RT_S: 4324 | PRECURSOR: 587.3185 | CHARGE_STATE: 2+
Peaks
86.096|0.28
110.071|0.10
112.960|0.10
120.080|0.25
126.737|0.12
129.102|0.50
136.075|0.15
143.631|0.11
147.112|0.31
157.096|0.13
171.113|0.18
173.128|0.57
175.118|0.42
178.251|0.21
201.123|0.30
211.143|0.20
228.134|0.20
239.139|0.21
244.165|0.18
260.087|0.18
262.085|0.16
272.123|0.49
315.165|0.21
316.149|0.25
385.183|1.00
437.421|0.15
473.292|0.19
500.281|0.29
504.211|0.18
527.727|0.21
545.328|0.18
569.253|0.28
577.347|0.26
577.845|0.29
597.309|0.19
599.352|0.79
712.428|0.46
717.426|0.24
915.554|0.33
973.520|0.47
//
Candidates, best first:
- TVNM[Oxidation]IVEVPR	0.99
Modifications: oxidation on M4
Chemical formula: C50H88N14O16S
Error: +0.1 ppm
Explained intensity: 33%
Backbone bonds with an ion: 6 of 9
Observed mass: 1172.622 Da
Stretches of unproven order: T1-V2, E7-P9
Identified fragments: 86.096 immonium L/I; 173.128 a2; 175.118 y1; 201.123 b2; 315.165 b3; 500.281 y4; 599.352 y5; 712.428 y6; 973.520 y8

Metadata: Experimental condition: organism: Saccharomyces cerevisiae. The sample was digested using trypsin. Peptide fragmentation: HCD.